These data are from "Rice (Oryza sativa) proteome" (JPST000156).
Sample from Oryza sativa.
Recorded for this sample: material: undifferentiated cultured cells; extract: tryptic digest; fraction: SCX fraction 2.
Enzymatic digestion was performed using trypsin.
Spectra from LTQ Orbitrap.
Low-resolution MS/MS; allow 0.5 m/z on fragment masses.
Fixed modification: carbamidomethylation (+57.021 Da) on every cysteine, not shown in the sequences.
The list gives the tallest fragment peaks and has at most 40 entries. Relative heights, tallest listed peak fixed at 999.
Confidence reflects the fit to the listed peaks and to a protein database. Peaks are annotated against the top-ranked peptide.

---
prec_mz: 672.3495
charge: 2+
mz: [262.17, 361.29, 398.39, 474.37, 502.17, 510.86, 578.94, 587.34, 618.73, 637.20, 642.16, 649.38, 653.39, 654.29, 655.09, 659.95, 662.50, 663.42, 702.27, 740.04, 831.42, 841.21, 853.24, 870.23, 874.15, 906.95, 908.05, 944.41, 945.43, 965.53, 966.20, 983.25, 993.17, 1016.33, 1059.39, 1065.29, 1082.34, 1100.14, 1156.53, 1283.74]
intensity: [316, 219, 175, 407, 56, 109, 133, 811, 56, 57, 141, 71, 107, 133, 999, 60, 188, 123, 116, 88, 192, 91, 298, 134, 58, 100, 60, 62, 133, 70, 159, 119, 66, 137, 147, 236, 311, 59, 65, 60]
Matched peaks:
262.17,y2
361.29,y3
474.37,y4
587.34,y5
637.20,y11 2+
642.16,b6
702.27,y6
831.42,y7
853.24,b8-NH3
870.23,b8
945.43,y8
965.53,b9-H2O
983.25,b9
1059.39,y9
1065.29,b10-NH3
1082.34,b10
1156.53,y10-NH3
Leading candidate: AVNNNEDILVSR
Certainty: very strong
Elemental formula: C55H94N18O21 | Calculated mass: 1342.6841 Da | Precursor error: +0.3 ppm | Backbone bonds with an ion: 9 of 11 | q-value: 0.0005